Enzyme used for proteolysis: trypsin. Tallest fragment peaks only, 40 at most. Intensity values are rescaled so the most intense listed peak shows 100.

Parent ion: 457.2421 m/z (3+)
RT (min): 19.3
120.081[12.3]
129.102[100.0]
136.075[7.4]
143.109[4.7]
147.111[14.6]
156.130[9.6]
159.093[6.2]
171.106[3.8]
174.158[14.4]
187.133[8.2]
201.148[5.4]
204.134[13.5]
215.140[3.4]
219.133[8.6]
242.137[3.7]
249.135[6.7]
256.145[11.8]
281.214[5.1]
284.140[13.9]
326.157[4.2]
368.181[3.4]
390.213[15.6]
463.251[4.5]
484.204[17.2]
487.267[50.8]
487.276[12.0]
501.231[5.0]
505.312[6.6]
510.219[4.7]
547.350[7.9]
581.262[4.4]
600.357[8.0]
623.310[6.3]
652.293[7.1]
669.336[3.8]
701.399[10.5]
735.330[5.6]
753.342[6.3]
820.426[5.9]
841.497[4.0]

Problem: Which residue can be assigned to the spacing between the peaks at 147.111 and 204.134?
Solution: The residue matching the gap of 57.023 is glycine (G), residue mass 57.021.

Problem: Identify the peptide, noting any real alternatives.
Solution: QEKDPATLPWGK
Certainty: secure, 99%

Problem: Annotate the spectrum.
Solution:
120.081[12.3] unknown
129.102[100.0] y1-H2O
136.075[7.4] unknown
143.109[4.7] unknown
147.111[14.6] y1
156.130[9.6] unknown
159.093[6.2] imm(W)
171.106[3.8] unknown
174.158[14.4] unknown
187.133[8.2] unknown
201.148[5.4] unknown
204.134[13.5] y2
215.140[3.4] unknown
219.133[8.6] unknown
242.137[3.7] unknown
249.135[6.7] unknown
256.145[11.8] unknown
281.214[5.1] unknown
284.140[13.9] unknown
326.157[4.2] b6-H2O++
368.181[3.4] unknown
390.213[15.6] y3
463.251[4.5] unknown
484.204[17.2] b4-NH3
487.267[50.8] y4
487.276[12.0] unknown
501.231[5.0] b4
505.312[6.6] unknown
510.219[4.7] unknown
547.350[7.9] unknown
581.262[4.4] b5-NH3
600.357[8.0] y5
623.310[6.3] unknown
652.293[7.1] b6-NH3
669.336[3.8] unknown
701.399[10.5] y6
735.330[5.6] unknown
753.342[6.3] b7-NH3
820.426[5.9] unknown
841.497[4.0] unknown

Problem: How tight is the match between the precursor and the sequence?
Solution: The expected m/z is 457.2419, making the error +0.5 ppm.

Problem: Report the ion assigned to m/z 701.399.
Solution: For m/z 701.399, the assignment is y6: the last 6 residues (TLPWGK), charge 1+.